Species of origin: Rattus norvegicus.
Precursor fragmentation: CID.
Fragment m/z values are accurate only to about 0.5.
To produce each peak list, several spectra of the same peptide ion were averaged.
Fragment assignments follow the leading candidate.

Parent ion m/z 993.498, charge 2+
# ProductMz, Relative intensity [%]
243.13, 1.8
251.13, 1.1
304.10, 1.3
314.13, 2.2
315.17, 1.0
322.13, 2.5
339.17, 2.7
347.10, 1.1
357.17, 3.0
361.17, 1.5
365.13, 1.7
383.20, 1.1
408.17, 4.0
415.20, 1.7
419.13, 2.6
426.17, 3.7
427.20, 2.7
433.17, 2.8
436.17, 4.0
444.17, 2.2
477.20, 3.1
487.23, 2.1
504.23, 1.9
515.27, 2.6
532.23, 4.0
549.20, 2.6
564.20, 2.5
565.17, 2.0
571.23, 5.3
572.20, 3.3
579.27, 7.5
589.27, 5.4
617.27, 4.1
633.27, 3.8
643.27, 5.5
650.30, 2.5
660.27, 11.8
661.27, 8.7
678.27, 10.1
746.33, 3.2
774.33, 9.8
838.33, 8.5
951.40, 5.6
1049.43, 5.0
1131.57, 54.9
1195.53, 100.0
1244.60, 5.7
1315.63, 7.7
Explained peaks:
y8 838.33
y9 +L 951.40
y11 +PF 1195.53
b2 +EL 243.13
b3 +N 357.17
b4 +S 444.17
b6 +YA 678.27
y4-17 415.20
b3-18 339.17
b4-18 426.17
b6-18 660.27
b7-17 774.33
b10-17 1131.57
a6 650.30
ID: ELNSYAIPFLGSDM(+15.99)SVVK (prob. 0.90)
PTMs: oxidation on M14; Formula: C89H140N20O29S; Monoisotopic mass: 1984.9816 Da; Explained intensity: 65%; Bond coverage: 7 of 17; Protein match: Saccharopine dehydrogenase-like oxidoreductase (Sccpdh, Q6AY30); Residues: 240-257; Order not shown by the fragments: E1-L2, Y5-A6, P8-F9, G11-K18